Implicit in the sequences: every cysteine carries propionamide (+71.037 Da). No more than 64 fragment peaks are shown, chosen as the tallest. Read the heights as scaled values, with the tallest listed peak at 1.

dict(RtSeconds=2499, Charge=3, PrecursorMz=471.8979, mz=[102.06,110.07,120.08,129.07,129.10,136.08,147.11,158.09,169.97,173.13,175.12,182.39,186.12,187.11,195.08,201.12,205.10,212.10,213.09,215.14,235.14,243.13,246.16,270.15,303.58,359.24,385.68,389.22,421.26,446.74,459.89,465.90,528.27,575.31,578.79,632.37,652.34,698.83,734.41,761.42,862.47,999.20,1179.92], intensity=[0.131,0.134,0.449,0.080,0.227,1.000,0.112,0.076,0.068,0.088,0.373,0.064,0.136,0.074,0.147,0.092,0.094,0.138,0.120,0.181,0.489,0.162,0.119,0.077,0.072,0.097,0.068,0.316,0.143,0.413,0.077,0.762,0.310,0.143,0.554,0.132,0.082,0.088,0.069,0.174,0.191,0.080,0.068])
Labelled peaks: y1 +R 175.12; y2 +A 246.16; y3 +L 359.24; y6^2 +RDF 389.22; y7^2 +D 446.74; y8^2 +Y 528.27; y9^2 +T 578.79; y1-NH3 158.09; precursor-H2O^3 465.90; immonium E 102.06; immonium F 120.08; immonium Y 136.08
Interpretation: QETYDRDFLAR
ID confidence: very strong
Mods: none
Formula: C61H92N18O21
Theoretical neutral mass: 1412.6684 Da
Mass error: +2.4 ppm
Backbone bonds with an ion: 7 of 10
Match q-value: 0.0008
Protein: Alpha-1,3-mannosyl-glycoprotein 2-beta-N-acetylglucosaminyltransferase (MGAT1, Q5E9I4)
Taxon: Bos taurus
Order taken from the database: Q1-E2, R6-F8

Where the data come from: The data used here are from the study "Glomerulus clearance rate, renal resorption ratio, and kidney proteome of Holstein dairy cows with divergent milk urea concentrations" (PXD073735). Derived from Bos taurus. Sample details: strain: German Holstein; material: kidney cortex and medulla; medium: total mixed ration, 15% crude protein. The protease here was trypsin. Tandem mass spectra were obtained on Q Exactive HF.